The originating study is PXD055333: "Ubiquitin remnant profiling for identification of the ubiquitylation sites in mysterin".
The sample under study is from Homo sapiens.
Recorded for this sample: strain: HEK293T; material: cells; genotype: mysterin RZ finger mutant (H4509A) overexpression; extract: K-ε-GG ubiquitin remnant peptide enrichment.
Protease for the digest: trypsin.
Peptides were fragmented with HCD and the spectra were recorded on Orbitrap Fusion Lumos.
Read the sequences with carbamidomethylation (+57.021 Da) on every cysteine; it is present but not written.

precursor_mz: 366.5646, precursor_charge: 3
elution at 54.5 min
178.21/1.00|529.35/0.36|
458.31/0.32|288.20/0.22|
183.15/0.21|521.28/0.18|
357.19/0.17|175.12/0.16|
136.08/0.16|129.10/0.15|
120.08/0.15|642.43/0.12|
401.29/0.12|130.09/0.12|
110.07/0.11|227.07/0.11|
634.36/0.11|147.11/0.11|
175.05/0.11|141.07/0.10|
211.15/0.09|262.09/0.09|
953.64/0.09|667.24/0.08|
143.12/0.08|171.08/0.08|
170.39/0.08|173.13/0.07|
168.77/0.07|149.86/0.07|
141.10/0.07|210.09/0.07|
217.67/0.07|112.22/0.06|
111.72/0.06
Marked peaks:
- 175.12: y1 +R
- 288.20: y2 +L
- 401.29: y3 +I
- 458.31: y4 +G
- 529.35: y5 +A
- 642.43: y6 +L
- 357.19: b2 +NK(+114.04)
Best match: NK(+114.04)VLAGILR
Posterior probability: 99%
Mods: a diglycine remnant of ubiquitin on K2
Chemical formula: C48H88N16O13
Theoretical neutral mass: 1096.6717 Da
Mass error: +0.3 ppm
Explained intensity: 28%
Backbone bonds with an ion: 7 of 8
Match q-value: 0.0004
Source protein: Gem-associated protein 4 (GEMIN4, P57678)
Measured neutral mass: 1096.672 Da
Order taken from the database: N1-K2